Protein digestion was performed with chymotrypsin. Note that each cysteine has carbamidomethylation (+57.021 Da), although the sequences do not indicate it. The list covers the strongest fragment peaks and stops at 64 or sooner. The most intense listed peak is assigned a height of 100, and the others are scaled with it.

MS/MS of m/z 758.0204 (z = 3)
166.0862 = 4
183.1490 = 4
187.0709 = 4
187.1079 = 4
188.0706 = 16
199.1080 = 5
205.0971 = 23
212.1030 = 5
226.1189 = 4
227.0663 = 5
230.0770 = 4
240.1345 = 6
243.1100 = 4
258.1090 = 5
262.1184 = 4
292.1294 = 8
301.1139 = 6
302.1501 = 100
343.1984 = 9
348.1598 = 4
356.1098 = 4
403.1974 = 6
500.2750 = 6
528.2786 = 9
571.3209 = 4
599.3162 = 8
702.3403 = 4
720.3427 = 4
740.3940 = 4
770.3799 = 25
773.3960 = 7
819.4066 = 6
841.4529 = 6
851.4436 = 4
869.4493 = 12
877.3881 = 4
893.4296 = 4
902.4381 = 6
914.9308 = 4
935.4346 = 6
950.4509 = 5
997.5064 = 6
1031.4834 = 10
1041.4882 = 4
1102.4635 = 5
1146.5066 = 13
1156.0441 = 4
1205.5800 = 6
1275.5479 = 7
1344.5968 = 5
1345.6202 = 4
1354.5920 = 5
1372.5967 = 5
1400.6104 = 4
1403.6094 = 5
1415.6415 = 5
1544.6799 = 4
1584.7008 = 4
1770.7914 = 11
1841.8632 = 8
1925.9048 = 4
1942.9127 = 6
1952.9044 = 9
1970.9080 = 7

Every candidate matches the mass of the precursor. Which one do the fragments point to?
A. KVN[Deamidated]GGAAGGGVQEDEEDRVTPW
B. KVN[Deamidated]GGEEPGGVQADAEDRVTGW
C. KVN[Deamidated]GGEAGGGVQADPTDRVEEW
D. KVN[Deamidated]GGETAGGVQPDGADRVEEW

A.

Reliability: good, 95%
Annotation:
mz,ion
199.1080,int(TP)
205.0971,y1
230.0770,int(N[Deamidated]GG)
243.1100,int(AGGG)
258.1090,int(QE)
301.1139,int(N[Deamidated]GGA)
302.1501,y2
343.1984,b3
403.1974,y3
528.2786,b6
571.3209,a7
599.3162,b7
770.3799,b10
773.3960,y6
841.4529,a11
851.4436,b11-18
869.4493,b11
877.3881,b18-17(2+)
902.4381,y7
935.4346,b19(2+)
997.5064,b12
1031.4834,y8
1146.5066,y9
1275.5479,y10
1403.6094,y11
1770.7914,b18
1942.9127,a20
1952.9044,b20-18
1970.9080,b20